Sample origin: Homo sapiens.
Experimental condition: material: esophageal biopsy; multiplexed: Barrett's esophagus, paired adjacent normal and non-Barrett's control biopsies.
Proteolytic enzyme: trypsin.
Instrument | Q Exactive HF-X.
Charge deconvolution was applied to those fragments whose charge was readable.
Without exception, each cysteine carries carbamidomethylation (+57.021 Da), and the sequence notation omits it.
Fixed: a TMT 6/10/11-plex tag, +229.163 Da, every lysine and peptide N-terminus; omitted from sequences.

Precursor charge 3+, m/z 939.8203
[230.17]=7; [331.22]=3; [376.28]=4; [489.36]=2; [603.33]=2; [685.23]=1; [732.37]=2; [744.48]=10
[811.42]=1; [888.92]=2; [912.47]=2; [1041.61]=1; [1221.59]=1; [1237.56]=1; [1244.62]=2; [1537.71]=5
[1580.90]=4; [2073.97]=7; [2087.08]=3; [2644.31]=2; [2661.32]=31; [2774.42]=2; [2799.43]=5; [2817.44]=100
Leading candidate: TGSQEGTSMEGSRPAAPAEPGTLK (prob. 90%)
Modified residues: only the fixed ones
Precursor error: +0.4 ppm
Intensity explained: 76%
Backbone bonds with an ion: 9 of 23
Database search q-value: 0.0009
Taxon: Homo sapiens
Measured neutral mass: 2816.439 Da
Fragment annotation:
230.17 → intact tag
331.22 → b1
376.28 → y1
489.36 → y2
603.33 → b4
732.37 → b5
744.48 → y5
888.92 → b16++
912.47 → y16-NH3++
1041.61 → y8
1221.59 → b23++
1237.56 → b10
1537.71 → b13
1580.90 → y14
2073.97 → b19
2817.44 → precursor